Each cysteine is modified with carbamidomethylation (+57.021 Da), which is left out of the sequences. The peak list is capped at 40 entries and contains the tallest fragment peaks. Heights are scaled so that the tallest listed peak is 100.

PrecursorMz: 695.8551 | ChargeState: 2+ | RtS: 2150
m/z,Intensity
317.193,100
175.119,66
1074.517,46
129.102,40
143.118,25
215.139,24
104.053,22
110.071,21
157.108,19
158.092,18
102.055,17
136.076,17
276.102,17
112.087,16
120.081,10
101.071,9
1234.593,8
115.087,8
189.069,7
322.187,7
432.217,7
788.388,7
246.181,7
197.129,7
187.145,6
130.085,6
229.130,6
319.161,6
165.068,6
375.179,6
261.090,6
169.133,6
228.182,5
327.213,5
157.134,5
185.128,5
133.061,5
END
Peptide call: RVAFENIEDAAR, probability 0.99
Mods: none
Theoretical neutral mass: 1389.7001 Da
Precursor error: -3.2 ppm
Matched intensity: 55%
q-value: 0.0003
Taxon: Escherichia coli
Measured neutral mass: 1389.696 Da
Residues the ladder does not order: V2-A3, F4-E5, N6-E8
Fragment assignments: 317.193 (y(3)), 175.119 (y(1)), 1074.517 (b(9)), 157.108 (y(1)-18), 158.092 (y(1)-17), 102.055 (E immonium), 112.087 (R-17 immonium), 120.081 (F immonium), 1234.593 (y(11)), 432.217 (y(4)), 788.388 (y(7)), 229.130 (y(2)-17), 228.182 (a(2)), 327.213 (b(3))

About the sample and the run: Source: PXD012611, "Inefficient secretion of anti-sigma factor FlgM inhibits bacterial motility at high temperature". In terms of species, the sample is from Escherichia coli. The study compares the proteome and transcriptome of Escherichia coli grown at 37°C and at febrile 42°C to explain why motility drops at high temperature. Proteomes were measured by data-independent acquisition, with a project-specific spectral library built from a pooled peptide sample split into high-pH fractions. Conditions of this sample: run type: fraction series; material: cells; pool: peptides of all growth temperatures (37°C and 42°C); extract: high pH reversed-phase peptide fraction. Protein digestion was performed with trypsin. Recorded on Q Exactive.